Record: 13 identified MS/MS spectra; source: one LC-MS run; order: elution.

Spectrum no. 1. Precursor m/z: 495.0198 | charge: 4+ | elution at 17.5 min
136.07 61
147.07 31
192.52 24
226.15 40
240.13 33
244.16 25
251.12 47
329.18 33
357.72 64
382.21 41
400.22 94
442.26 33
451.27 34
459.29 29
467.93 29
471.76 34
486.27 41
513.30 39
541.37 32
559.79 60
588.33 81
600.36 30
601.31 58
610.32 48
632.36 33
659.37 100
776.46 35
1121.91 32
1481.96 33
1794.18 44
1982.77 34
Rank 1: SRKNPKFMETVAEKALQ
Conf.: 90%
Competing matches: none in contention
What each peak is:
659.37 → y6+
400.22 → int AEKA
588.33 → y5+
559.79 → b9++
601.31 → b10-H2O++
610.32 → b10++
486.27 → b4+
329.18 → int AEK
442.26 → y4-NH3+
147.07 → y1+
459.29 → y4+

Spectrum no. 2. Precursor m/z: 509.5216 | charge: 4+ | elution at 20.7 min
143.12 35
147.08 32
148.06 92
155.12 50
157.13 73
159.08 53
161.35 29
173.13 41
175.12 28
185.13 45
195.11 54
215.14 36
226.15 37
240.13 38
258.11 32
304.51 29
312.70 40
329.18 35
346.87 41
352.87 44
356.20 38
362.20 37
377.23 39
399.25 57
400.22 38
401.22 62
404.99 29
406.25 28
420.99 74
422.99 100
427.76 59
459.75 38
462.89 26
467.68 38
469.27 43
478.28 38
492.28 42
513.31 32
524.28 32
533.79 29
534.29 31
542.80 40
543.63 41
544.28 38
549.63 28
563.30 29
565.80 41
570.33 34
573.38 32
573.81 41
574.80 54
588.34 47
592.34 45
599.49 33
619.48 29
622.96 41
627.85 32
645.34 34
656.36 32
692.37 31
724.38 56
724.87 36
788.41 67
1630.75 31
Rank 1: RKNPKFM[+15.9949]ETVAEKALQE
Conf.: 99%
Competing matches: none in contention
What each peak is:
148.06 → y1+
788.41 → y7+
399.25 → b3+
724.38 → b12++
574.80 → b9++
588.34 → y5+
565.80 → b9-H2O++
312.70 → b5++
377.23 → b6-H2O++
459.75 → b7++
478.28 → b4-H2O+
329.18 → int AEK
570.33 → y5-H2O+
258.11 → y2-H2O+
524.28 → b8++
549.63 → b14+++

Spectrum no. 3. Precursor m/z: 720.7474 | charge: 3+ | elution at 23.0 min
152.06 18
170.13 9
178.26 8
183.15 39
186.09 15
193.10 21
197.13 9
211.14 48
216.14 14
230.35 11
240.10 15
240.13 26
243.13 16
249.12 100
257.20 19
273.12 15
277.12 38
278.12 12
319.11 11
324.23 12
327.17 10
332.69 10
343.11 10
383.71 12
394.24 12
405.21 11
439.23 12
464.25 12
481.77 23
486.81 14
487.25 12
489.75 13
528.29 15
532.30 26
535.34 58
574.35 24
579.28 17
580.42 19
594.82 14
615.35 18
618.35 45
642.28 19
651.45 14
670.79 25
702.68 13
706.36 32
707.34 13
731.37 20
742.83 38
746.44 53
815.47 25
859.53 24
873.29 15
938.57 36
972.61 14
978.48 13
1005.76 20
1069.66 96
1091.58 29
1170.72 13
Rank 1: FEKSKEQLTPLIKKAGTEL
Conf.: 99%
Competing matches: none in contention
What each peak is:
249.12 → a2+
1069.66 → y10+
535.34 → y10++
746.44 → y7+
211.14 → int PL
618.35 → y6+
183.15 → int PL-CO
277.12 → b2+
1091.58 → b9+
859.53 → y8+
731.37 → b6-H2O+
257.20 → int KK
580.42 → int PLIKK
243.13 → y2-H2O+
594.82 → b10++
651.45 → int PLIKKA
486.81 → y9++
972.61 → y9+
216.14 → int KS
1170.72 → y11+
439.23 → b7++
487.25 → b8-NH3++
405.21 → b3+

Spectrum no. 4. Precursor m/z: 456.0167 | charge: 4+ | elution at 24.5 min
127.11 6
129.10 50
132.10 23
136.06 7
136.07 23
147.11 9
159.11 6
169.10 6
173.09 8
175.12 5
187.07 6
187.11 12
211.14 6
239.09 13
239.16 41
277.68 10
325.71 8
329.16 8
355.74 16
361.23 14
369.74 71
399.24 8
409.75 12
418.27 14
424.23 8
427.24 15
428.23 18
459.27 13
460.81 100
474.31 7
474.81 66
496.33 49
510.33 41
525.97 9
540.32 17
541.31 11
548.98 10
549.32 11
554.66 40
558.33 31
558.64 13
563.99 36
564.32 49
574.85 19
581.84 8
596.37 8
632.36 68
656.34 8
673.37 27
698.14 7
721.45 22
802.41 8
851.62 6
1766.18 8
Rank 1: LRQRLAPLAEDVRGNL
Conf.: 99%
Competing matches: none in contention
What each peak is:
369.74 → b6++
632.36 → b11++
474.81 → b8++
564.32 → b15+++ M+1
510.33 → b9++
563.99 → b15+++
558.33 → y5+
673.37 → y6+
132.10 → y1+
721.45 → b6-NH3+
574.85 → b10++
428.23 → int DVRG
427.24 → int VRGN
361.23 → b6-NH3++
418.27 → b7++
459.27 → y4+
409.75 → b7-NH3++
541.31 → y5-NH3+
277.68 → b4++
525.97 → b14+++
325.71 → b5-NH3++
802.41 → y7+
656.34 → y6-NH3+
211.14 → int PL
169.10 → int AP

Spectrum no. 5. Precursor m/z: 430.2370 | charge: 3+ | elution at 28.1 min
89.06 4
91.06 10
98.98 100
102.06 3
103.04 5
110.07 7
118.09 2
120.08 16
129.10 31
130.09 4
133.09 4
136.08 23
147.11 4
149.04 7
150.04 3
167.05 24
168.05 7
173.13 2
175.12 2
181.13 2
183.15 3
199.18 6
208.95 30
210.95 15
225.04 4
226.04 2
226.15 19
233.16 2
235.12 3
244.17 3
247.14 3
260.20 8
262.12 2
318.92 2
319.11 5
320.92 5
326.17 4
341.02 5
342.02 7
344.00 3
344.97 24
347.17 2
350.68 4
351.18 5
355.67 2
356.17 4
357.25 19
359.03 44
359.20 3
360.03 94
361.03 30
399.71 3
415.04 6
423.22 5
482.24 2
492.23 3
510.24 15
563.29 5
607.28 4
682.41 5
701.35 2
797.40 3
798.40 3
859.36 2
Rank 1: KSMYPPLDPKL
Conf.: 90%
Competing matches: none in contention
What each peak is:
136.08 → immonium Y
357.25 → y3+
510.24 → b4+
260.20 → y2+
682.41 → y6+
492.23 → b4-H2O+
347.17 → b3+
482.24 → a4+

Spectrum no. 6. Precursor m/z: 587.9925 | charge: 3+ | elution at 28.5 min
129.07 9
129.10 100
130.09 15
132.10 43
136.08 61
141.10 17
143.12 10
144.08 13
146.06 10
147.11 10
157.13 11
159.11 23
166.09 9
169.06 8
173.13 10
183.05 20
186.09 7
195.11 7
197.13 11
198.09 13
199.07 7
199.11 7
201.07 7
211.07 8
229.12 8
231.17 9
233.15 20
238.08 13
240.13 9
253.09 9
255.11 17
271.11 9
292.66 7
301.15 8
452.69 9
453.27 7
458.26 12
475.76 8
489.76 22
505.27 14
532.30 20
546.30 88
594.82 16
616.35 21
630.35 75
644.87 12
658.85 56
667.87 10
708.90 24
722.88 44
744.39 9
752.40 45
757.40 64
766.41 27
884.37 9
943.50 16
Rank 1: SRSRNITYLPAGQSVL
Conf.: 99%
Competing matches: none in contention
What each peak is:
546.30 → b9++
630.35 → b11++
757.40 → b14-H2O++
136.08 → immonium Y
658.85 → b12++
722.88 → b13++
132.10 → y1+
766.41 → b14++
489.76 → b8++
594.82 → b10++
129.07 → int AG
231.17 → y2+
186.09 → int GQ

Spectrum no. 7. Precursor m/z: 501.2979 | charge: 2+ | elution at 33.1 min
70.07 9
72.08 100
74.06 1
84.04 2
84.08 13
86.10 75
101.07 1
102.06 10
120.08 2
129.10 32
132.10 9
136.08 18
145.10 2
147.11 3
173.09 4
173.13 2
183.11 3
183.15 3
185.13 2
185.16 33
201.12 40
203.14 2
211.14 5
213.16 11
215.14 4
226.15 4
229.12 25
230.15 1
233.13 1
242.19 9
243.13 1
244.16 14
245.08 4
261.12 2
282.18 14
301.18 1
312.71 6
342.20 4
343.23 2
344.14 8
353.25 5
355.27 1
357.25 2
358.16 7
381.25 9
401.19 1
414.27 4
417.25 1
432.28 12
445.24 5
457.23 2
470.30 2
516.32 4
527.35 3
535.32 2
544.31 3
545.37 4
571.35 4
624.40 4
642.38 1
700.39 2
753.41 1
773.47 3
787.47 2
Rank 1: VEDLIKTAI
Conf.: 99%
Competing matches: none in contention
What each peak is:
72.08 → immonium V
86.10 → immonium L/I
201.12 → a2+
229.12 → b2+
84.08 → immonium K-NH3
432.28 → y4+
102.06 → immonium E
242.19 → int IK
132.10 → y1+
344.14 → b3+
358.16 → int EDL
173.09 → int TA
414.27 → y4-H2O+
342.20 → int DLI
245.08 → int ED
527.35 → y5-H2O+
773.47 → y7+
185.13 → y2-H2O+
457.23 → b4+
84.04 → immonium E-H2O
145.10 → int TA-CO
343.23 → int IKT
470.30 → int DLIK
203.14 → y2+
301.18 → int KTA
74.06 → immonium T
230.15 → int KT
355.27 → int LIK

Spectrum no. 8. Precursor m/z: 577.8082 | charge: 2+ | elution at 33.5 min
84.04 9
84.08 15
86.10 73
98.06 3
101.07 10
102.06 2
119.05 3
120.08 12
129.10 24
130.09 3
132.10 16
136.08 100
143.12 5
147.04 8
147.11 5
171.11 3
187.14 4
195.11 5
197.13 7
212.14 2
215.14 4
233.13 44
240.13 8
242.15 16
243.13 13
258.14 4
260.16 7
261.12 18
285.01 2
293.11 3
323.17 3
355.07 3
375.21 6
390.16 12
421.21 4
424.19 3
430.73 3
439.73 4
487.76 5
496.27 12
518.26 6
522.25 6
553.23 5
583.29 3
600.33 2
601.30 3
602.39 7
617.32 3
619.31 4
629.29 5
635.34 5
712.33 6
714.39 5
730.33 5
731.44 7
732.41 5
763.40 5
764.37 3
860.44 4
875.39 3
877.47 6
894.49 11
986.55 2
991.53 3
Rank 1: YPYEKTLQL
Conf.: 99%
Competing matches: none in contention
What each peak is:
136.08 → immonium Y
86.10 → immonium L/I
233.13 → a2+
261.12 → b2+
132.10 → y1+
242.15 → y2-H2O+
84.08 → immonium K-NH3
243.13 → y2-NH3+
496.27 → y8++
390.16 → int PYE
894.49 → y7+
101.07 → immonium Q
84.04 → immonium E-H2O
240.13 → int EK-H2O
602.39 → y5+
260.16 → y2+
197.13 → int TL-H2O
518.26 → int PYEK
522.25 → int YEKT
877.47 → y7-NH3+
487.76 → y8-NH3++
553.23 → b4+
258.14 → int EK
187.14 → int TL-CO
421.21 → int YEK
215.14 → int TL
619.31 → int PYEKT
293.11 → int YE
991.53 → y8+
424.19 → b3+
102.06 → immonium E

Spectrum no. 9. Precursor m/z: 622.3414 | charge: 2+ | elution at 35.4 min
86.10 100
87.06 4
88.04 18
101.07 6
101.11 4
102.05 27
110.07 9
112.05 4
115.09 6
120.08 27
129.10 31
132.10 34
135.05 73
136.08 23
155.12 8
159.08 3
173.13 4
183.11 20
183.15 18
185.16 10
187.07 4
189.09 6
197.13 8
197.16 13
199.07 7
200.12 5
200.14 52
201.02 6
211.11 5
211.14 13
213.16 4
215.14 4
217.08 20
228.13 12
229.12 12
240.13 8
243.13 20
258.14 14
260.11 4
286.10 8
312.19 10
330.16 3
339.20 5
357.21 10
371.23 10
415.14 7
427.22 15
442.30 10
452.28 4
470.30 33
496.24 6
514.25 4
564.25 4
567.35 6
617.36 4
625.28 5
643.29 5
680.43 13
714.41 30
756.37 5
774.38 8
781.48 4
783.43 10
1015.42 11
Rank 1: KEVIPITDSEL
Conf.: 99%
Competing matches: none in contention
What each peak is:
86.10 → immonium L/I
132.10 → y1+
470.30 → b4+
102.05 → immonium E
243.13 → y2-H2O+
88.04 → immonium D
427.22 → int PITD
258.14 → b2+
680.43 → b6+
442.30 → a4+
312.19 → int PIT
357.21 → b3+
774.38 → y7+
240.13 → b2-H2O+
567.35 → b5+
643.29 → int PITDSE
339.20 → b3-H2O+
756.37 → y7-H2O+
452.28 → b4-H2O+
514.25 → int PITDS
781.48 → b7+
101.11 → a1+
564.25 → y5+
330.16 → y3-H2O+

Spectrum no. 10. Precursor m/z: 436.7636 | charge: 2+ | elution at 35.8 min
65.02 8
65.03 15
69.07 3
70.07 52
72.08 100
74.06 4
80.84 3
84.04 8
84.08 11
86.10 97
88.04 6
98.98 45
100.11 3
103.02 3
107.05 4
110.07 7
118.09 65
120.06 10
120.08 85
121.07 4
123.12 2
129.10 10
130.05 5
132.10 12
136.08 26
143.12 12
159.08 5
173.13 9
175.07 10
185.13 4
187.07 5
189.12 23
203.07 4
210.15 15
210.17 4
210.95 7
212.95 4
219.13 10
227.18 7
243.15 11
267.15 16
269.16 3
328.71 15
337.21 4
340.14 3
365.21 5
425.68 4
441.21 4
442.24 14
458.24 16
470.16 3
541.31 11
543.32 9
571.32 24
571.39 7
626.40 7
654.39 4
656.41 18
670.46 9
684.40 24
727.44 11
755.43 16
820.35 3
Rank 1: DSVRLLAV
Conf.: 98%
Competing matches: none in contention
What each peak is:
72.08 → immonium V
86.10 → immonium L/I
118.09 → y1+
684.40 → b6+
571.32 → b5+
189.12 → y2+
656.41 → a6+
755.43 → b7+
458.24 → b4+
727.44 → a7+
175.07 → a2+
670.46 → y6+
543.32 → a5+
571.39 → y5+
227.18 → int LL
88.04 → a1+
203.07 → b2+
441.21 → b4-NH3+
185.13 → int LA

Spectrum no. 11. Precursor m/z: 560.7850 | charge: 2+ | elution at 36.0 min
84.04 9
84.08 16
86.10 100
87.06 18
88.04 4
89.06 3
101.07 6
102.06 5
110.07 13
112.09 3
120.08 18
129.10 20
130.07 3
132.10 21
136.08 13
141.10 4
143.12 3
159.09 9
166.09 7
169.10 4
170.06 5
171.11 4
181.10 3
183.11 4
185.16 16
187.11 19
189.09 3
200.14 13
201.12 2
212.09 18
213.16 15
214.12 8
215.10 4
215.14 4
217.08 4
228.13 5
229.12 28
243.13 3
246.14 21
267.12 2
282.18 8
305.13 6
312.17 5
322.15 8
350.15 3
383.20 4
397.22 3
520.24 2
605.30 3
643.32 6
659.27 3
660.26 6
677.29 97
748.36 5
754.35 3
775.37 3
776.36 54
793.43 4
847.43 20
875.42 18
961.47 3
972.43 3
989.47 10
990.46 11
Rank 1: REFEDVVNI
Conf.: 99%
Competing matches: none in contention
What each peak is:
86.10 → immonium L/I
677.29 → b5+
776.36 → b6+
229.12 → y2-NH3+
132.10 → y1+
246.14 → y2+
847.43 → a7+
187.11 → int DV-CO
87.06 → immonium N
875.42 → b7+
120.08 → immonium F
989.47 → b8+
84.04 → immonium E-H2O
214.12 → int VN
660.26 → b5-NH3+
228.13 → y2-H2O+
748.36 → a6+
102.06 → immonium E
215.10 → int DV
88.04 → immonium D
972.43 → b8-NH3+
112.09 → immonium R-NH3
659.27 → b5-H2O+

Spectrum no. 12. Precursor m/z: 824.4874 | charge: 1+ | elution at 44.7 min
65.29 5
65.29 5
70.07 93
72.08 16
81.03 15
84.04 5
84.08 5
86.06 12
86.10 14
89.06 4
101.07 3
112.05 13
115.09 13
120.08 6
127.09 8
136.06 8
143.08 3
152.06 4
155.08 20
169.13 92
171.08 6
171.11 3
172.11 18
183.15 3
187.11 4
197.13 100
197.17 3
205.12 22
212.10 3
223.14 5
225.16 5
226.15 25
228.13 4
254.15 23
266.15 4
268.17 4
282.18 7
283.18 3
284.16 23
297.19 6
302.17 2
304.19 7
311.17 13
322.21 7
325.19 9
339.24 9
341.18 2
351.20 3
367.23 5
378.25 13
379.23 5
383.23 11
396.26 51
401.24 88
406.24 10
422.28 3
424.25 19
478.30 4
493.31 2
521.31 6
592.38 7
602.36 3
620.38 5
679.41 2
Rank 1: GLGPVPVSV
Conf.: 99%
Competing matches: none in contention
What each peak is:
70.07 → immonium P
401.24 → y4+
396.26 → a5+
284.16 → int PVS
254.15 → int GPV
205.12 → y2+
424.25 → b5+
72.08 → immonium V
86.10 → immonium L/I
383.23 → y4-H2O+
406.24 → b5-H2O+
325.19 → b4+
592.38 → a7+
304.19 → y3+
297.19 → a4+
521.31 → b6+
367.23 → int LGPV
620.38 → b7+
228.13 → b3+
268.17 → int LGP
187.11 → y2-H2O+
266.15 → int PVS-H2O
351.20 → int GPVP
171.11 → b2+
602.36 → b7-H2O+
493.31 → a6+

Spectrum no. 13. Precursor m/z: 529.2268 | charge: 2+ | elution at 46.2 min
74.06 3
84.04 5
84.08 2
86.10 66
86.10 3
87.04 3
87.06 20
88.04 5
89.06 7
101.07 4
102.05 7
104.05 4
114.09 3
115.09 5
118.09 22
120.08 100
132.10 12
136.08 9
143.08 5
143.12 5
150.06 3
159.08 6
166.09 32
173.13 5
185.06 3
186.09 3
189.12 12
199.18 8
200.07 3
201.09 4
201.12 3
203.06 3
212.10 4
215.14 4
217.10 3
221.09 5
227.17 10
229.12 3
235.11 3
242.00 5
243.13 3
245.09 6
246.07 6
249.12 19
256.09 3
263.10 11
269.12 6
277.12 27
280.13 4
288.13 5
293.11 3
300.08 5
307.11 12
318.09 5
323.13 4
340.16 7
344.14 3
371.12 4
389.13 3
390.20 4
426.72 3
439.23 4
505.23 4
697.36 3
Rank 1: FEIDDSANF
Conf.: 95%
Competing matches: none in contention
What each peak is:
120.08 → immonium F
86.10 → immonium L/I
166.09 → y1+
277.12 → b2+
87.06 → immonium N
249.12 → a2+
263.10 → y2-NH3+
102.05 → immonium E
159.08 → int SA
300.08 → int DDS-H2O
84.04 → immonium E-H2O
318.09 → int DDS
88.04 → immonium D
390.20 → b3+
280.13 → y2+
505.23 → b4+
215.14 → int EI-CO
243.13 → int EI
186.09 → int AN
203.06 → int DS
201.12 → int ID-CO
185.06 → int DS-H2O
229.12 → int ID
344.14 → int IDD
389.13 → int DDSA

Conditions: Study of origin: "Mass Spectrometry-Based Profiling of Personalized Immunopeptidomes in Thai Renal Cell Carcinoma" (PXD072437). The material is from Homo sapiens. Experimental condition: material: kidney tumour tissue; clinical group: renal cell carcinoma; extract: HLA class I immunopeptides (W6/32 immunoprecipitation); fraction: 4. Was there a digestion step? No, the peptides were measured without protease treatment. MS instrument: Q Exactive HF.